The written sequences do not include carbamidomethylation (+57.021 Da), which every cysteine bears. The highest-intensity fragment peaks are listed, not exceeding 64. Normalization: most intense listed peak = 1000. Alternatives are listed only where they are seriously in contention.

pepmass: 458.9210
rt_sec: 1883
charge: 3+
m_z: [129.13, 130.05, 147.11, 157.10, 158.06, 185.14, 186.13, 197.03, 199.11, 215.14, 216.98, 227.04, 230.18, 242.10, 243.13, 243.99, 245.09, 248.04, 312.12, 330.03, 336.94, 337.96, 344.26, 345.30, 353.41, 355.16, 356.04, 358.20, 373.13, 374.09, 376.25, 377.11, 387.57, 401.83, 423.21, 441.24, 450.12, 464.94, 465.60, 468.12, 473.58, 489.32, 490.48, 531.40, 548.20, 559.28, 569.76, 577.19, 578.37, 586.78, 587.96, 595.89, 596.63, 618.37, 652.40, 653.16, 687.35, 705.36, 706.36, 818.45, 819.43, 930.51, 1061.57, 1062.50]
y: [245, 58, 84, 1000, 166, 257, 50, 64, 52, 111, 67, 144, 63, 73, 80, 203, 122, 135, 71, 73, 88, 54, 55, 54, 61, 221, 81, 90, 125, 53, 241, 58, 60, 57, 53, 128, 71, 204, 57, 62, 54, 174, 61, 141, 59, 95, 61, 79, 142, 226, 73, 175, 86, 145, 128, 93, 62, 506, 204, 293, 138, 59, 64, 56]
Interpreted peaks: 147.11 y1, 248.04 y2, 376.25 y3, 489.32 y4, 618.37 y5, 705.36 y6, 353.41 y6²⁺, 818.45 y7, 1061.57 y9, 531.40 y9²⁺, 595.89 y10²⁺, 652.40 y11²⁺, 185.14 b2, 215.14 b4²⁺, 129.13 y1-H2O, 230.18 y2-H2O, 358.20 y3-H2O, 687.35 y6-H2O, 344.26 y6-H2O²⁺, 464.94 y8-H2O²⁺, 586.78 y10-H2O²⁺, 157.10 a2, 377.11 y3 M+1, 490.48 y4 M+1, 706.36 y6 M+1, 819.43 y7 M+1
Leading candidate: ALEDQLSEIKTK (high)
Molecular formula: C59H103N15O22
Bond coverage: 11 of 11
Source protein: Myosin-1 (MYH1, P12882)
Location: 1255-1266
Species: Homo sapiens
Observed mass: 1373.741 Da
Order not shown by the fragments: none

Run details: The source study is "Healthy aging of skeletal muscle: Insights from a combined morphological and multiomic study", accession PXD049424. The sample was sourced from Homo sapiens. The sample: material: skeletal muscle biopsy; clinical group: healthy (no neuromuscular disorder); extract: whole tissue protein lysate, tryptic digest. Digestion was done with trypsin. The measurements used Orbitrap Fusion Lumos as the mass spectrometer and HCD for fragmentation. MS2 resolution: low (0.5 m/z tolerance).